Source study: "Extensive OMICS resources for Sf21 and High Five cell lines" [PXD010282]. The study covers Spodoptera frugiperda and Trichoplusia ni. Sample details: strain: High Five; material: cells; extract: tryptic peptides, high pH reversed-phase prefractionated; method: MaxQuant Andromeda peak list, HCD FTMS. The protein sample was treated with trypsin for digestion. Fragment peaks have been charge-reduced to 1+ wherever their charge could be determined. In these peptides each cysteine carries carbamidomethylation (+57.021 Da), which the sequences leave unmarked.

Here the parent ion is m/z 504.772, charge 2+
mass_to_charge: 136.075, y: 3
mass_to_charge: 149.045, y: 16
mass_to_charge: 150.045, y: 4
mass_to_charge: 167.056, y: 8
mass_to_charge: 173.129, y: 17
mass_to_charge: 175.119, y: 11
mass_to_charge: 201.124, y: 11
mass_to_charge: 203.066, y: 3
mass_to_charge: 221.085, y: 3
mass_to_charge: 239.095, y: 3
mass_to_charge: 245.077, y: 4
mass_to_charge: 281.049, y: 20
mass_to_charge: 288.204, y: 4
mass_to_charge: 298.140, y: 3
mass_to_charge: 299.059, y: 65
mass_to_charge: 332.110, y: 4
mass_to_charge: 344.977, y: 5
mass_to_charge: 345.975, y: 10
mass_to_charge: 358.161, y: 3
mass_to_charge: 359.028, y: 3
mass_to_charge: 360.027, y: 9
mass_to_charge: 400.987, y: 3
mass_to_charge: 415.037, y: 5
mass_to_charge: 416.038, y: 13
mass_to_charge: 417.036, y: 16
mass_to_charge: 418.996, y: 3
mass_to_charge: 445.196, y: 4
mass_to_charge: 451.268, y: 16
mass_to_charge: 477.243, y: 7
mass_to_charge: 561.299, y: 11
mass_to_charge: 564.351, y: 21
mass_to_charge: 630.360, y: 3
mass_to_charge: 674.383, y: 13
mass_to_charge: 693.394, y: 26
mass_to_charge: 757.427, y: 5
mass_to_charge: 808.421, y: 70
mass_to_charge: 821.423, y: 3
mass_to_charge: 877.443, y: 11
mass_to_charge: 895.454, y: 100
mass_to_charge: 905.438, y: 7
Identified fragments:
175.119	y1 +R
288.204	y2 +I
451.268	y3 +Y
564.351	y4 +L
693.394	y5 +E
808.421	y6 +D
895.454	y7 +S
201.124	b2 +LS
445.196	b4 +DE
877.443	y7-18
298.140	b3-18
173.129	a2
203.066	internal-SD
245.077	internal-DE
332.110	internal-SDE
358.161	internal-DEL
136.075	immonium Y
Candidate: LSDELYIR
Certainty: 60%
Also possible: LSDELYLR (confidence 35%)
The I/L forms fit the peaks equally well.